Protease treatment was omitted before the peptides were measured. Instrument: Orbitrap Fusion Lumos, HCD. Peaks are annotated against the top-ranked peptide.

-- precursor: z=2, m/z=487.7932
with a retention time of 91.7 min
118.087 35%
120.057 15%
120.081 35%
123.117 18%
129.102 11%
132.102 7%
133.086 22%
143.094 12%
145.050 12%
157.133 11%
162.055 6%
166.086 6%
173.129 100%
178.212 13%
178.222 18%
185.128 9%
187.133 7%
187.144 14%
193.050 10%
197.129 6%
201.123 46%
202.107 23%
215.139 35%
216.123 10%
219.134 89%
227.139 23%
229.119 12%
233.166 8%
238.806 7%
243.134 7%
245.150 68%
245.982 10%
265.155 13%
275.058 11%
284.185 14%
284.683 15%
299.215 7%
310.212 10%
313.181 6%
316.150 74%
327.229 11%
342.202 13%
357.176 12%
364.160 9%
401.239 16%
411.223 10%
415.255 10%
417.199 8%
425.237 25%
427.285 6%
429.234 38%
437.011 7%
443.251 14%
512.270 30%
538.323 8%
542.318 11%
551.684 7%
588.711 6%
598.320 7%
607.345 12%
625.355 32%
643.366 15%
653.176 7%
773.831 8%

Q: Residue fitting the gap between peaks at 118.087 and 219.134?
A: With a residue mass of 101.048, threonine (T) matches the gap of 101.047.

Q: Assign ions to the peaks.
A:
- 118.087: y1
- 219.134: y2
- 201.123: b2
- 316.150: b3
- 429.234: b4
- 542.318: b5
- 643.366: b6
- 415.255: y4-H2O
- 411.223: b4-H2O
- 625.355: b6-H2O
- 173.129: a2
- 401.239: a4
- 342.202: internal LDI
- 443.251: internal DIIT

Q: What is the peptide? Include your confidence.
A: {"SLDIITITV": 0.99}

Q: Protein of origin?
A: Polyamine-transporting ATPase 13A3 (ATP13A3, Q9H7F0), residues 446 to 454.